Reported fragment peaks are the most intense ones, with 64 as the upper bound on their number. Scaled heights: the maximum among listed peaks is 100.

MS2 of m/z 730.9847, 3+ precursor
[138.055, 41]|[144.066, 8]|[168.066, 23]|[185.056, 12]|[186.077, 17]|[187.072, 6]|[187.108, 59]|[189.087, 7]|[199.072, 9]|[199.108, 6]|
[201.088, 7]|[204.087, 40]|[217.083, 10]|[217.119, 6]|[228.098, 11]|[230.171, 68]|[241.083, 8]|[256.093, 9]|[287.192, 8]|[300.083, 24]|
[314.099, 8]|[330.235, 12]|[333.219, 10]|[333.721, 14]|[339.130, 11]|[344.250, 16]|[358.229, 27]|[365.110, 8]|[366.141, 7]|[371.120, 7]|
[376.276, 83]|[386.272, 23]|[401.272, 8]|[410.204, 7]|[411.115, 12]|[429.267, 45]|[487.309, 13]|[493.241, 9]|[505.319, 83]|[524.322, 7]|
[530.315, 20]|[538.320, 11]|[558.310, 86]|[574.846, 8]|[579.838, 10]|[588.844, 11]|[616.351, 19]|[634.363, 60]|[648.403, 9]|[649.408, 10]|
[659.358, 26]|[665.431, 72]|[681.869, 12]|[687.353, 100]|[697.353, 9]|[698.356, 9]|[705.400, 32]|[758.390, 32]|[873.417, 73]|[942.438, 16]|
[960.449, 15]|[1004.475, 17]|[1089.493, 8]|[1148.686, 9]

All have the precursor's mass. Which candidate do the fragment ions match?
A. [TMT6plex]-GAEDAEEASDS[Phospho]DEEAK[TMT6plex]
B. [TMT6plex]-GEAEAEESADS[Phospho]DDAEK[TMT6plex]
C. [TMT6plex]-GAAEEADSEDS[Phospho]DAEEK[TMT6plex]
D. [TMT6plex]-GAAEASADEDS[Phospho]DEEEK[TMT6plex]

C - [TMT6plex]-GAAEEADSEDS[Phospho]DAEEK[TMT6plex].

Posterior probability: 98%
Identified fragments:
687.353  b5
558.310  b4
376.276  y1
505.319  y2
873.417  b7
230.171  cleaved tag
634.363  y3
429.267  b3
705.400  y4
758.390  b6
358.229  b2
659.358  a5
530.315  a4
616.351  y3-18
1004.475  y7-98
942.438  b8-18
960.449  b8
487.309  y2-18
330.235  a2
217.083  int(SE)
199.072  int(SE-18)
287.192  b1
1089.493  b9
401.272  a3
201.088  int(AE)
189.087  int(SE-28)
187.072  int(AD)